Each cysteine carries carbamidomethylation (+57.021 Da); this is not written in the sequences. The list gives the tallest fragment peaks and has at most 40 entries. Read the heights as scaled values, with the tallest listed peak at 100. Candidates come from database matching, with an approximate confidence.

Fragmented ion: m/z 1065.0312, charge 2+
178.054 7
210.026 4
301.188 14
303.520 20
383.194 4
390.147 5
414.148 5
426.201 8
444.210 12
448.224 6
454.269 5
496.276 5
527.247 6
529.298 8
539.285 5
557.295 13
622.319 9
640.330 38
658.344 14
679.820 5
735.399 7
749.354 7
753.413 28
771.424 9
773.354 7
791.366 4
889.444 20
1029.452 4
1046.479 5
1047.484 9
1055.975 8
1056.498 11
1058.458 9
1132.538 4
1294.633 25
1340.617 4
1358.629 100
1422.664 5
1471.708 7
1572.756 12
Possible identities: {"SGIGEITIPENEPGSSIM(+15.99)PGK": 0.90}
Modified residues: oxidation on M18
Theoretical neutral mass: 2128.0358 Da
Matched intensity: 70%
Protein match: Fumarate hydratase class II (fumC, A0ABT6TTG7)
Protein positions: 303-323
Order not shown by the fragments: S1-E5, P9-E10, N11-E12, P13-I17, P19-K21
Interpreted peaks: {"301.188": "y_3", "448.224": "y_4", "889.444": "y_9", "1132.538": "y_11", "1358.629": "y_13", "679.820": "y_13(2+)", "1471.708": "y_14", "1572.756": "y_15", "444.210": "b_5", "557.295": "b_6", "658.344": "b_7", "771.424": "b_8", "1294.633": "y_13-64", "1340.617": "y_13-18", "426.201": "b_5-18", "539.285": "b_6-18", "640.330": "b_7-18", "753.413": "b_8-18", "529.298": "a_6"}

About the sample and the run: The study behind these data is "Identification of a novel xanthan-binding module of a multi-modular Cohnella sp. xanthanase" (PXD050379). The material is from Cohnella sp. Experimental condition: strain: 56 VKM B-36720; genome: JAZDQE000000000; material: culture supernatant (secretome); extract: in-gel tryptic digest. The digestion used trypsin. Precursors were fragmented using HCD; instrument: Q Exactive HF.